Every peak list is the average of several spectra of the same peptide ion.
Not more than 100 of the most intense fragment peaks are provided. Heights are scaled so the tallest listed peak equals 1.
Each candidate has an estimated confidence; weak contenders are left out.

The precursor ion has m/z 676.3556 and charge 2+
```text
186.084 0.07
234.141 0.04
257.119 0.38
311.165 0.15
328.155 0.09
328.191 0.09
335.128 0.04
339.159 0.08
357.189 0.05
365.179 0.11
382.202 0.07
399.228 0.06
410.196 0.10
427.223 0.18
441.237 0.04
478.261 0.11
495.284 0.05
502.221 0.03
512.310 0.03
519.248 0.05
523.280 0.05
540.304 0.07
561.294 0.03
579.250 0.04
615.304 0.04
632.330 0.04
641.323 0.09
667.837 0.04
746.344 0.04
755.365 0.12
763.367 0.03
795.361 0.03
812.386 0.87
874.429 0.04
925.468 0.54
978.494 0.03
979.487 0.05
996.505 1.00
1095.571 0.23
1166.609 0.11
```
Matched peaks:
| m/z | ion |
|---|---|
| 234.141 | y2 +SK |
| 365.179 | y3 +M |
| 478.261 | y4 +L |
| 641.323 | y5 +Y |
| 755.365 | y6 +N |
| 812.386 | y7 +G |
| 925.468 | y8 +I |
| 996.505 | y9 +A |
| 1095.571 | y10 +V |
| 1166.609 | y11 +A |
| 186.084 | b2 +AN |
| 257.119 | b3 +A |
| 427.223 | b5 +VA |
| 540.304 | b6 +I |
| 874.429 | b9 +GNY |
| 795.361 | y7-NH3 |
| 978.494 | y9-H2O |
| 979.487 | y9-NH3 |
| 339.159 | b4-NH3 |
| 410.196 | b5-NH3 |
| 523.280 | b6-NH3 |
| 399.228 | a5 |
| 512.310 | a6 |
| 667.837 | precursor-NH3²⁺ |
| 335.128 | int GNY |
Best candidate: ANAVAIGNYLMSK
Estimated probability: 0.99
Molecular formula: C59H98N16O18S; Calculated mass: 1350.6966 Da; Residues whose order the peaks leave open: A1-N2, S12-K13

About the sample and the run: The specimen is from Zea mays. Fragmentation = CID.